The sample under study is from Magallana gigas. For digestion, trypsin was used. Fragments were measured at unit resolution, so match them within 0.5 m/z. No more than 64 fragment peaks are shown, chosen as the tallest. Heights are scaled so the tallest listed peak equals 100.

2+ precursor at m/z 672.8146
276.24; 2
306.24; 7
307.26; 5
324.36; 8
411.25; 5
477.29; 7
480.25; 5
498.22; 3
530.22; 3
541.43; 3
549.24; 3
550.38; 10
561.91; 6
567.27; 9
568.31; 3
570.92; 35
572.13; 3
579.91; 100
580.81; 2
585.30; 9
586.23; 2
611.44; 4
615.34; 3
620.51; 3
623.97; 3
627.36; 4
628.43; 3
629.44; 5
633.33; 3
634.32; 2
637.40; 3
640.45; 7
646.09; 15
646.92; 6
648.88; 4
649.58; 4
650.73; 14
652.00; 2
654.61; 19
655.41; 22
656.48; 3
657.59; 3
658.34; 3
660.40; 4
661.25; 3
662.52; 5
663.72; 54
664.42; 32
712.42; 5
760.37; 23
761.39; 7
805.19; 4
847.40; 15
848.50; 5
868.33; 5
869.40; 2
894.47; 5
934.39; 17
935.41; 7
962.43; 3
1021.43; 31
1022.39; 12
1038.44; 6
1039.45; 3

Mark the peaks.
477.29: y4; 760.37: y7 +PGE; 847.40: y8 +S; 934.39: y9 +S; 1021.43: y10 +S; 579.91: y11++ +H; 411.25: b4; 498.22: b5 +S; 585.30: b6 +S; 868.33: b9 +PGE; 1038.44: b11 +GI; 570.92: y11-H2O++; 306.24: b3-H2O; 480.25: b5-H2O; 567.27: b6-H2O; 663.72: p-H2O++; 568.31: b6-H2O isotope; 586.23: b6 isotope; 761.39: y7 isotope; 848.50: y8 isotope; 869.40: b9 isotope; 935.41: y9 isotope; 1022.39: y10 isotope; 1039.45: b11 isotope

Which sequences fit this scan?
SVHSSSPGEGIC(cam)K (prob. 0.99)

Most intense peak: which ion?
Peak at m/z 579.91, assigned y11++: the last 11 residues (HSSSPGEGICK), charge 2+.

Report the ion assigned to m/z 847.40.
It is y8 at m/z 847.40: the last 8 residues (SPGEGICK), charge 1+.